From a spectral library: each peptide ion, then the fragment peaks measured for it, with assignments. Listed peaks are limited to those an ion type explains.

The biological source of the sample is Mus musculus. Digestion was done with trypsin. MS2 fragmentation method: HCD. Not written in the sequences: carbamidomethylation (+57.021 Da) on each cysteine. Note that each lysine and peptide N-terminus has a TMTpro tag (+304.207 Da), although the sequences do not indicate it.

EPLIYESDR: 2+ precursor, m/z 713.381
136.076 <0.13> [Imm-Y]
158.092 <0.07> [y(1)-17]
175.119 <0.63> [y(1)]
183.149 <0.07> [int PL-28]
211.144 <0.07> [int PL]
273.119 <0.05> [y(2)-17]
290.145 <0.03> [y(2)]
293.112 <0.02> [int YE]
305.214 <0.05> [cleaved tag]
324.228 <0.05> [int PLI]
360.151 <0.05> [y(3)-17]
377.177 <0.22> [y(3)]
406.262 <0.11> [a(1)]
434.257 <0.65> [b(1)]
487.292 <0.03> [int PLIY]
489.193 <0.02> [y(4)-17]
506.219 <0.03> [y(4)]
616.397 <0.03> [a(3)]
644.393 <0.21> [b(3)]
652.257 <0.06> [y(5)-17]
669.283 <0.12> [y(5)]
704.374 <0.07> [precursor-18^2]
729.482 <0.03> [a(4)]
757.477 <0.29> [b(4)]
782.366 <0.08> [y(6)]
920.539 <0.08> [b(5)]
974.489 <0.03> [y(8)-18]
975.472 <0.06> [y(8)-17]
992.503 <1.00> [y(8)]
1049.583 <0.14> [b(6)]
1251.641 <0.26> [b(8)]
Certainty: almost certain, 99%

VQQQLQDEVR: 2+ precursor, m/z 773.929
158.092 <0.18> [y(1)-17]
175.119 <1.00> [y(1)]
274.187 <0.83> [y(2)]
305.214 <0.25> [cleaved tag]
376.288 <0.27> [a(1)]
403.230 <0.86> [y(3)]
404.283 <0.68> [b(1)]
532.341 <0.35> [b(2)]
660.400 <0.28> [b(3)]
759.400 <0.18> [y(6)]
765.414 <0.46> [precursor-17^2]
788.459 <0.43> [b(4)]
901.543 <0.39> [b(5)]
1015.517 <0.27> [y(8)]
1143.574 <0.87> [y(9)]
1144.631 <0.60> [b(7)]
1273.671 <0.47> [b(8)]
Certainty: almost certain, 99%

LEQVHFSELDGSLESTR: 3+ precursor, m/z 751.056
120.081 <0.22> [Imm-F]
175.119 <0.33> [y(1)]
305.214 <0.21> [cleaved tag]
363.199 <0.11> [y(3)]
418.298 <0.19> [b(1)]
456.267 <0.63> [b(5)^2]
529.801 <0.13> [b(6)^2]
547.342 <0.20> [b(2)]
573.318 <0.11> [b(7)^2]
628.834 <0.11> [b(8)-18^2]
637.838 <0.18> [b(8)^2]
675.402 <0.54> [b(3)]
739.349 <0.14> [y(13)^2]
745.386 <0.12> [precursor-17^3]
746.470 <0.09> [a(4)]
749.375 <0.65> [y(7)]
774.468 <1.00> [b(4)]
864.399 <0.23> [y(8)]
977.485 <0.27> [y(9)]
1106.533 <0.17> [y(10)]
1193.563 <0.70> [y(11)]
1340.631 <0.65> [y(12)]
1477.696 <0.13> [y(13)]
Certainty: almost certain, 99%

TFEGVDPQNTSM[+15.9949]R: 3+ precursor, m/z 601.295
120.081 <0.10> [Imm-F]
157.097 <0.06> [int GV]
175.119 <0.07> [y(1)]
185.092 <0.06> [int DP-28]
198.124 <0.05> [int PQ-28]
213.087 <0.04> [int DP]
215.103 <0.04> [int VD]
226.119 <0.18> [int PQ]
272.124 <0.06> [int GVD]
305.214 <0.03> [cleaved tag]
340.162 <0.04> [int PQN]
341.146 <0.02> [int DPQ]
345.188 <0.04> [y(3)-64]
367.666 <0.03> [y(6)-18^2]
393.199 <0.16> [y(7)-64^2]
406.262 <0.20> [b(1)]
409.187 <0.07> [y(3)]
416.193 <0.03> [y(7)-18^2]
416.685 <0.10> [y(7)-17^2]
425.198 <0.48> [y(7)^2]
446.236 <0.06> [y(4)-64]
482.712 <0.06> [y(8)^2]
510.234 <0.10> [y(4)]
525.336 <0.03> [a(2)]
535.320 <0.03> [b(2)-18]
553.331 <0.26> [b(2)]
560.279 <0.25> [y(5)-64]
607.250 <0.03> [y(5)-17]
624.277 <0.30> [y(5)]
654.379 <0.06> [a(3)]
682.374 <0.35> [b(3)]
688.338 <0.13> [y(6)-64]
721.385 <0.06> [b(4)-18]
735.309 <0.08> [y(6)-17]
739.394 <1.00> [b(4)]
752.336 <0.16> [y(6)]
785.390 <0.68> [y(7)-64]
810.469 <0.12> [a(5)]
832.362 <0.04> [y(7)-17]
838.464 <0.23> [b(5)]
849.388 <0.55> [y(7)]
900.417 <0.12> [y(8)-64]
935.480 <0.04> [b(6)-18]
953.490 <0.65> [b(6)]
964.416 <0.14> [y(8)]
Certainty: almost certain, 99%

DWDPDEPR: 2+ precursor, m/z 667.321
158.092 <0.03> [y(1)-17]
175.119 <0.14> [y(1)]
255.145 <0.10> [y(2)-17]
272.171 <0.67> [y(2)]
305.214 <0.03> [cleaved tag]
342.129 <0.03> [int PDE]
401.214 <0.28> [y(3)]
420.241 <0.16> [b(1)]
596.266 <0.04> [y(5)-17]
606.316 <0.03> [b(2)]
613.293 <1.00> [y(5)]
721.346 <0.80> [b(3)]
914.400 <0.10> [y(7)]
933.426 <0.19> [b(5)]
1062.471 <0.18> [b(6)]
Certainty: almost certain, 99%

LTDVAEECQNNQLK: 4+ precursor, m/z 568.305
173.092 <0.04> [int AE-28]
201.087 <0.10> [int AE]
241.082 <0.04> [int EE-18]
243.109 <0.03> [int QN]
259.093 <0.03> [int EE]
289.096 <0.06> [int CQ]
305.214 <0.07> [cleaved tag]
330.130 <0.02> [int AEE]
357.152 <0.03> [int QNN]
403.139 <0.02> [int CQN]
418.299 <0.09> [b(1)]
451.320 <0.99> [y(1)]
501.336 <0.03> [b(2)-18]
519.347 <0.06> [b(2)]
564.404 <0.42> [y(2)]
604.824 <0.02> [y(7)^2]
634.373 <1.00> [b(3)]
675.436 <0.06> [y(3)-17]
692.463 <0.08> [y(3)]
705.447 <0.03> [a(4)]
733.442 <0.46> [b(4)]
789.478 <0.03> [y(4)-17]
804.479 <0.23> [b(5)]
806.507 <0.06> [y(4)]
903.523 <0.03> [y(5)-17]
920.549 <0.05> [y(5)]
933.522 <0.09> [b(6)]
1062.565 <0.05> [b(7)]
Certainty: almost certain, 99%